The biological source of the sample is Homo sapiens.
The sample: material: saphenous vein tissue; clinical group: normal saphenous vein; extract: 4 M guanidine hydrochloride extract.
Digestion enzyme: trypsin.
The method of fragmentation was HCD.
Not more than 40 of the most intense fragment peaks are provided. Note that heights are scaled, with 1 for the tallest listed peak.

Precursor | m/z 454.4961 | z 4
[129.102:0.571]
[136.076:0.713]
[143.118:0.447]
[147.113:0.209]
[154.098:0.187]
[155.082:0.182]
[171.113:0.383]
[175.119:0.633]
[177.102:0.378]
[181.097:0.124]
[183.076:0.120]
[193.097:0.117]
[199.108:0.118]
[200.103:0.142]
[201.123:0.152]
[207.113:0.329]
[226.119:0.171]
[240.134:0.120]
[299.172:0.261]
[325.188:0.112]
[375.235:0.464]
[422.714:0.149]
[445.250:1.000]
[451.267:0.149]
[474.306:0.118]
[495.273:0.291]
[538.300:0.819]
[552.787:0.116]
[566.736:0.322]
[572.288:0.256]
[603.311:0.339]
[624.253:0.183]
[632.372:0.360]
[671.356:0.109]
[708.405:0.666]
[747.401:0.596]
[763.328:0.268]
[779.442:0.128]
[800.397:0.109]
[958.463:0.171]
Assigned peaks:
* 175.119 = y1 +R
* 375.235 = y3 +TV
* 474.306 = y4 +V
* 632.372 = y6 +GT
* 747.401 = y7 +D
* 495.273 = y9(2+) +NK
* 552.787 = y10(2+) +D
* 603.311 = y11(2+) +T
* 171.113 = b2 +VA
* 299.172 = b3 +Q
* 143.118 = a2
Top candidate: VAQPTITDNKDGTVTVR - 0.99
Modified residues: none | Elemental formula: C76H131N23O28 | Intensity explained: 33% | Bond coverage: 10 of 16 | Protein's organism: Homo sapiens | Precursor neutral mass: 1813.955 Da